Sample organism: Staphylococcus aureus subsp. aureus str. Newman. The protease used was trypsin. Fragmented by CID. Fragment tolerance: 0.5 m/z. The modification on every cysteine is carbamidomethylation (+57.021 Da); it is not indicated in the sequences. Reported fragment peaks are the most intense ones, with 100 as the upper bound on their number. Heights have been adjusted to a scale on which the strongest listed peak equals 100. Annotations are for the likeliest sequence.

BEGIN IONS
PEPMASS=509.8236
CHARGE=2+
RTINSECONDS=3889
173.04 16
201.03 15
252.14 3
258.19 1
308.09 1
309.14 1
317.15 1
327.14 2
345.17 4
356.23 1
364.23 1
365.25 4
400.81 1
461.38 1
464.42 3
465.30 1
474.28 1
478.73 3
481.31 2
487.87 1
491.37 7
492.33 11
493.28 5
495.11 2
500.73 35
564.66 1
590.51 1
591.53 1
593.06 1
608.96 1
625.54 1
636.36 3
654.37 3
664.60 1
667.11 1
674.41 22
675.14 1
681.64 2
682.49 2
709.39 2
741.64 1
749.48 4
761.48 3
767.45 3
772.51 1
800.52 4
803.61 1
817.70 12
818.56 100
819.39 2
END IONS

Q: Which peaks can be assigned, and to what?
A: y2 252.14, y3 365.25, y4 464.42, y6 674.41, y7 761.48, y8 818.56, b2 201.03, b4 345.17, b7 654.37, b8 767.45, y8-18 800.52, b4-18 327.14, b7-18 636.36, b8-18 749.48, a2 173.04, precursor-18^2 500.73, y4 13C 465.30, y8 13C 819.39

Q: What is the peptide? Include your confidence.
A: {"TVGSPLVLPK[Label:13C(6)15N(2)]": 0.99}

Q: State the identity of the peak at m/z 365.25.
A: It is y3 at m/z 365.25: the last 3 residues (LPK), charge 1+.

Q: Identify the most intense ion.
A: At m/z 818.56: y8, corresponding to the last 8 residues (GSPLVLPK), charge 1+.